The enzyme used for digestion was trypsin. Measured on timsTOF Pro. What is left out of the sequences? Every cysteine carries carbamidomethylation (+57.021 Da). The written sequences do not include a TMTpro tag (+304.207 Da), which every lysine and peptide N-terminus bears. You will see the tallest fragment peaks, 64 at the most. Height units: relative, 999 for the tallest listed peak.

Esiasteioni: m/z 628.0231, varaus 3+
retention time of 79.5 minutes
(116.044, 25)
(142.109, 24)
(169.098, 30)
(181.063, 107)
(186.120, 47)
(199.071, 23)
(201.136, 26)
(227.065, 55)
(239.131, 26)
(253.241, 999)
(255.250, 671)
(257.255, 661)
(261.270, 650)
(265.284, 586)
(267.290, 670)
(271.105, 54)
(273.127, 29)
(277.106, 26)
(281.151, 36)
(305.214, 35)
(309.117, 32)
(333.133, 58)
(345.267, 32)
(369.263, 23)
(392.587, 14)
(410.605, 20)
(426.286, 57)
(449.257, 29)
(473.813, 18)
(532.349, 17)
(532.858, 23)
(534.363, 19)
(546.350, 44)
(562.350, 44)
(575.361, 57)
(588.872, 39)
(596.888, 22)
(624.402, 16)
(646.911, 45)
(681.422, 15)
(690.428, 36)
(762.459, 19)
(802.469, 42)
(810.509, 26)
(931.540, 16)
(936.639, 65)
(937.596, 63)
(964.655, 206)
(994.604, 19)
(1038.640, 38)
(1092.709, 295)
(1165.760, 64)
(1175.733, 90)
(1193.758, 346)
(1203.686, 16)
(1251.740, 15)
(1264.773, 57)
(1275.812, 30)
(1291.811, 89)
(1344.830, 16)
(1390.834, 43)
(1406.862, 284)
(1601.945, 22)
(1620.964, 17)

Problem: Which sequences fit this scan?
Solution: KNLQTVNVDEN
Confidence: 0.99

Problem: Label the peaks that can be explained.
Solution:
b5 1193.76
b4 1092.71
b7 1406.86
b3 964.66
b5-H2O 1175.73
a5 1165.76
b2 2+ 426.29
b6 2+ 646.91
b9-NH3 2+ 802.47
b5-NH3 2+ 588.87
cleaved tag 305.21
b6-NH3 1275.81
b1 2+ 369.26
b9 1620.96

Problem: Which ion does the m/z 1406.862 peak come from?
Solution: The peak at m/z 1406.862 is b7: the first 7 residues (KNLQTVN), charge 1+.

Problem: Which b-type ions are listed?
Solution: b1, b2, b3, b4, b5, b6, b7 and b9.

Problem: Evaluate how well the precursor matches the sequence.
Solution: With a calculated m/z of 628.0224, the error comes to +1.2 ppm.